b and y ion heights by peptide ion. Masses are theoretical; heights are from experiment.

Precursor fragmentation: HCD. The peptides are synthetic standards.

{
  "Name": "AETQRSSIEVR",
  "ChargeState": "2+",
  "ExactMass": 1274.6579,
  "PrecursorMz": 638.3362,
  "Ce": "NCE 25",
  "mzs": [175.119, 201.087, 274.187, 403.230, 487.773, 501.746, 538.296, 551.280, 586.294, 603.346, 690.378, 873.442, 1002.485, 1101.553],
  "intensities": [18, 4, 100, 3, 1, 3, 55, 2, 3, 2, 6, 4, 82, 13],
  "annotation": ["y1", "b2", "y2", "y3", "y8++", "b9++", "y9++", "b10++", "b5", "y5", "y6", "b8", "b9", "b10"]
}

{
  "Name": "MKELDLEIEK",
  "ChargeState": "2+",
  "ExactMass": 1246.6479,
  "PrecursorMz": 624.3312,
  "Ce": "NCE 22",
  "mzs": [147.113, 260.143, 276.155, 389.185, 389.239, 502.269, 518.282, 558.811, 617.296, 631.366, 730.380, 746.393, 859.477, 972.507, 988.520, 1101.550, 1116.615],
  "intensities": [15, 36, 9, 16, 7, 6, 6, 25, 17, 21, 6, 17, 25, 10, 100, 11, 10],
  "annotation": ["y1", "b2", "y2", "b3", "y3", "b4", "y4", "y9++", "b5", "y5", "b6", "y6", "y7", "b8", "y8", "b9", "y9"]
}

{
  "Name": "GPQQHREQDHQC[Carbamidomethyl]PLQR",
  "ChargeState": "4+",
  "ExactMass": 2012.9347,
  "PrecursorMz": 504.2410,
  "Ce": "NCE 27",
  "mzs": [155.081, 175.119, 257.161, 303.178, 337.176, 401.205, 405.187, 411.199, 416.262, 447.873, 469.735, 481.234, 489.569, 501.216, 513.314, 535.255, 538.747, 577.941, 607.276, 620.627, 671.306, 673.345, 751.321, 801.404],
  "intensities": [6, 6, 19, 6, 3, 16, 6, 9, 6, 25, 6, 3, 9, 47, 100, 22, 12, 28, 62, 44, 16, 25, 6, 6],
  "annotation": ["b2", "y1", "y4++", "y2", "y5++", "y6++", "b10+++", "b4", "y3", "b11+++", "y7++", "b8++", "y11+++", "b12+++", "y4", "y12+++", "b9++", "y13+++", "b10++", "y14+++", "b11++", "y5", "b12++", "y6"]
}

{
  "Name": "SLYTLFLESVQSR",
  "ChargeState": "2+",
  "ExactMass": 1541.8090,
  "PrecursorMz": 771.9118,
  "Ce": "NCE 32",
  "mzs": [175.119, 201.123, 262.151, 364.187, 390.210, 465.234, 489.278, 576.310, 578.318, 705.353, 725.387, 818.437, 965.505, 1078.589, 1179.637, 1342.700],
  "intensities": [5, 19, 7, 10, 10, 11, 8, 33, 3, 44, 2, 53, 100, 28, 28, 11],
  "annotation": ["y1", "b2", "y2", "b3", "y3", "b4", "y4", "y5", "b5", "y6", "b6", "y7", "y8", "y9", "y10", "y11"]
}

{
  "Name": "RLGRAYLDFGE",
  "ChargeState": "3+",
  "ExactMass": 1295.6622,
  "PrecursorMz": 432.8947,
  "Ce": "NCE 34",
  "mzs": [148.060, 205.082, 242.161, 277.680, 359.211, 415.753, 473.267, 546.801, 575.312],
  "intensities": [18, 9, 2, 1, 5, 5, 100, 5, 7],
  "annotation": ["y1", "y2", "b4++", "b5++", "b6++", "b7++", "b8++", "b9++", "b10++"]
}

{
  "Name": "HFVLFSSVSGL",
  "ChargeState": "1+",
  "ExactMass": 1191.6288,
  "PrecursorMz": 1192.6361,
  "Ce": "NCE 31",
  "mzs": [285.135, 384.203, 497.287, 644.355, 731.388, 818.420, 917.488, 1004.520, 1061.542],
  "intensities": [100, 80, 85, 46, 29, 25, 30, 18, 11],
  "annotation": ["b2", "b3", "b4", "b5", "b6", "b7", "b8", "b9", "b10"]
}

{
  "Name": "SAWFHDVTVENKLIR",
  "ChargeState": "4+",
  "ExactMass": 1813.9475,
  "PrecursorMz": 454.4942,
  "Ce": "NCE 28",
  "mzs": [159.076, 175.119, 265.195, 288.203, 322.216, 345.156, 386.737, 401.287, 436.272, 441.917, 486.795, 490.940, 529.382, 536.330, 547.619, 552.967, 576.646, 593.843, 643.425, 662.373, 735.907, 744.310, 772.468, 871.536, 944.426, 972.584, 1071.652, 1186.679],
  "intensities": [49, 13, 4, 15, 27, 3, 7, 38, 8, 64, 20, 59, 11, 11, 73, 100, 36, 36, 21, 79, 29, 1, 19, 6, 1, 7, 4, 5],
  "annotation": ["b2", "y1", "y4++", "y2", "y5++", "b3", "y6++", "y3", "y7++", "y11+++", "y8++", "y12+++", "y4", "y9++", "b14+++", "y13+++", "y14+++", "y10++", "y5", "y11++", "y12++", "b6", "y6", "y7", "b8", "y8", "y9", "y10"]
}

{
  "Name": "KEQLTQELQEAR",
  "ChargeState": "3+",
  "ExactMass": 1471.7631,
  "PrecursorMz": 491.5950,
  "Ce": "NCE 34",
  "mzs": [175.119, 246.156, 252.132, 258.145, 300.671, 308.674, 375.199, 386.203, 429.222, 499.287, 503.257, 600.335, 616.341, 728.394, 745.384, 857.436, 873.442],
  "intensities": [50, 30, 3, 6, 6, 3, 46, 19, 6, 20, 100, 13, 44, 16, 23, 19, 4],
  "annotation": ["y1", "y2", "y4++", "b2", "b5++", "y5++", "y3", "b3", "b7++", "b4", "y4", "b5", "y5", "b6", "y6", "b7", "y7"]
}

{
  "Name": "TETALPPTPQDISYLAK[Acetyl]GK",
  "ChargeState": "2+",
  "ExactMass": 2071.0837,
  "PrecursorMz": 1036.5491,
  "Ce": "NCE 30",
  "mzs": [204.134, 231.098, 332.145, 374.240, 403.182, 445.277, 516.266, 558.361, 778.920, 808.456, 921.540, 1036.531, 1261.679, 1459.779, 1556.832],
  "intensities": [3, 4, 5, 3, 9, 2, 4, 2, 100, 3, 3, 27, 9, 5, 36],
  "annotation": ["y2", "b2", "b3", "y3", "b4", "y4", "b5", "y5", "y14++", "y7", "y8", "b10", "y11", "y13", "y14"]
}

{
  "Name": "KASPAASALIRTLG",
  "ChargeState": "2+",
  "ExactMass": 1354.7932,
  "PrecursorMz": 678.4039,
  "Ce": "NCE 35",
  "mzs": [189.123, 200.139, 287.171, 384.224, 446.272, 455.261, 526.298, 533.822, 535.322, 559.356, 578.838, 584.346, 613.330, 640.888, 672.440, 684.367, 743.477, 797.452, 830.509, 901.547, 910.536, 972.584, 1069.636, 1156.668, 1227.706],
  "intensities": [3, 38, 47, 2, 15, 5, 8, 3, 18, 15, 7, 3, 1, 3, 18, 2, 23, 3, 54, 41, 1, 32, 100, 43, 33],
  "annotation": ["y2", "b2", "b3", "b4", "y4", "b5", "b6", "b11++", "y11++", "y5", "y12++", "b12++", "b7", "b13++", "y6", "b8", "y7", "b9", "y8", "y9", "b10", "y10", "y11", "y12", "y13"]
}

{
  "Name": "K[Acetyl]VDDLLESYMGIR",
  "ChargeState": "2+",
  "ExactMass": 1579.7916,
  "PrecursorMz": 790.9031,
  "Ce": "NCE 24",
  "mzs": [175.119, 270.181, 345.224, 385.208, 476.265, 500.235, 613.319, 639.328, 726.360, 855.403, 968.487, 1081.571, 1196.598, 1311.625, 1410.693],
  "intensities": [14, 37, 15, 8, 17, 21, 22, 13, 49, 78, 71, 21, 22, 100, 14],
  "annotation": ["y1", "b2", "y3", "b3", "y4", "b4", "b5", "y5", "y6", "y7", "y8", "y9", "y10", "y11", "y12"]
}

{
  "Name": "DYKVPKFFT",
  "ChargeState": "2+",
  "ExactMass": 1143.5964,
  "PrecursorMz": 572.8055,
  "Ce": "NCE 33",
  "mzs": [120.066, 267.134, 279.098, 407.193, 414.202, 433.760, 439.742, 506.261, 513.276, 515.292, 542.297, 603.314, 639.350, 731.409, 738.419, 866.513, 878.477, 1025.546],
  "intensities": [11, 18, 9, 15, 4, 17, 12, 60, 6, 14, 9, 2, 100, 3, 39, 15, 10, 3],
  "annotation": ["y1", "y2", "b2", "b3", "y3", "y7++", "b7++", "b4", "b8++", "y8++", "y4", "b5", "y5", "b6", "y6", "y7", "b7", "b8"]
}

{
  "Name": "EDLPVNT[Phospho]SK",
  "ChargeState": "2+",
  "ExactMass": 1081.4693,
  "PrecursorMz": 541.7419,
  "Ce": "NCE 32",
  "mzs": [147.113, 234.145, 245.077, 358.161, 363.165, 419.707, 529.202, 725.323, 838.407, 953.434],
  "intensities": [9, 7, 64, 4, 57, 5, 13, 100, 8, 3],
  "annotation": ["y1", "y2", "b2", "b3", "y6++", "y7++", "y4", "y6", "y7", "y8"]
}